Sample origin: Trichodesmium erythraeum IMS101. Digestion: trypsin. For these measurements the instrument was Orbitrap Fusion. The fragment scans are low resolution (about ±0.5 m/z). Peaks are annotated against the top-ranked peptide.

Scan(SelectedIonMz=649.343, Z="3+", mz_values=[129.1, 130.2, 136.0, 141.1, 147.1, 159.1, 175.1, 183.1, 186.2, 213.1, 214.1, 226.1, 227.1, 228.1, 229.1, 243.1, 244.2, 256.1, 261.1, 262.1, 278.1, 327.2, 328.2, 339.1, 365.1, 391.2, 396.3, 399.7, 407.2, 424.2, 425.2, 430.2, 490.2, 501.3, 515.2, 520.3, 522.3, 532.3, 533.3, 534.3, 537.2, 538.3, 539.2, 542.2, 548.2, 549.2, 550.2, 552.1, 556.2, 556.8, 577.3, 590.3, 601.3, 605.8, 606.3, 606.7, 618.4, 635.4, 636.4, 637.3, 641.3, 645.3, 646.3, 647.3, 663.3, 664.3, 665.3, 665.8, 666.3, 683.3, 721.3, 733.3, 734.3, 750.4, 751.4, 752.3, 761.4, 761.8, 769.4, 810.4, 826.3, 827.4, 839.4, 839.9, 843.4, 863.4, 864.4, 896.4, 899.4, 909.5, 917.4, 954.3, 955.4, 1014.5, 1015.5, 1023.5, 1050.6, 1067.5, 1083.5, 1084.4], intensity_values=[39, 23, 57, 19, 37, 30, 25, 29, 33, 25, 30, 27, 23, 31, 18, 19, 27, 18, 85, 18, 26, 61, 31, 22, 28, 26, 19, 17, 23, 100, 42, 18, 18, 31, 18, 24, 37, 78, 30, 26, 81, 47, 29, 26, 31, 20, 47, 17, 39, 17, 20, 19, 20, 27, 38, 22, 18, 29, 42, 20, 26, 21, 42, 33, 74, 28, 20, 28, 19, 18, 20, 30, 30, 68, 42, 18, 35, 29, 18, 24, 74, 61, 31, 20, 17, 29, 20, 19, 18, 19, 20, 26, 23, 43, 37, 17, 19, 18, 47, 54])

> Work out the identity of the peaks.
147.1 -> y1 +K, 261.1 -> y2 +N, 424.2 -> y3 +Y, 537.2 -> y4 +I, 636.4 -> y5 +V, 750.4 -> y6 +N, 863.4 -> y7 +L, 186.2 -> b2 +AN, 550.2 -> b5 +LNH, 663.3 -> b6 +L, 826.3 -> b7 +Y, 1083.5 -> b9 +QE, 542.2 -> b9 2+, 761.8 -> b13 2+, 843.4 -> b14 2+ +Y, 243.1 -> y2-H2O, 407.2 -> y3-NH3, 520.3 -> y4-NH3, 618.4 -> y5-H2O, 733.3 -> y6-NH3, 645.3 -> b6-H2O, 635.4 -> a6, 136.0 -> Imm-Y, 637.3 -> y5 M+1, 664.3 -> b6 M+1, 751.4 -> y6 M+1, 864.4 -> y7 M+1

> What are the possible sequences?
ANLNHLYQELNVIYNK [0.99]